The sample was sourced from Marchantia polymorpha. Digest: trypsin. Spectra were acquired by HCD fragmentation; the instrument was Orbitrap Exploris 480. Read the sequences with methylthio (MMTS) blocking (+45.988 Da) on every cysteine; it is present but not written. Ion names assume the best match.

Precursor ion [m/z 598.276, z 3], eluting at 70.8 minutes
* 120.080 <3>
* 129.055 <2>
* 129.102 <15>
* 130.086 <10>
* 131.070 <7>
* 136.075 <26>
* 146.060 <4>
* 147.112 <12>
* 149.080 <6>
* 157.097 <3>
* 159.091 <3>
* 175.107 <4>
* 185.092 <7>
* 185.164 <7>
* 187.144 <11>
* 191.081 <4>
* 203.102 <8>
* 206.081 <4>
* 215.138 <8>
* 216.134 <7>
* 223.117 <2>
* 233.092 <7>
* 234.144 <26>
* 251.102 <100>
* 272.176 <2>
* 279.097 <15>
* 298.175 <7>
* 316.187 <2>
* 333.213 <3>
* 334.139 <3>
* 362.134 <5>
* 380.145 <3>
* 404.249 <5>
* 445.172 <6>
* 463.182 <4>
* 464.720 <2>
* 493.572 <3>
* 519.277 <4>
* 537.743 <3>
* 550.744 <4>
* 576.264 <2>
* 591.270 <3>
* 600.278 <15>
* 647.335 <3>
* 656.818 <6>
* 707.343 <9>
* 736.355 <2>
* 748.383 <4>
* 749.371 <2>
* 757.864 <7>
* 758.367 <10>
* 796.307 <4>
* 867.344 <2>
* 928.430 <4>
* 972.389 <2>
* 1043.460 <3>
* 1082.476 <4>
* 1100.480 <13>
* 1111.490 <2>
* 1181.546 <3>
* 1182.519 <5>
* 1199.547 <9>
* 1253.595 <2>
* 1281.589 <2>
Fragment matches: -
Best match: unknown
Neutral mass: 1791.806 Da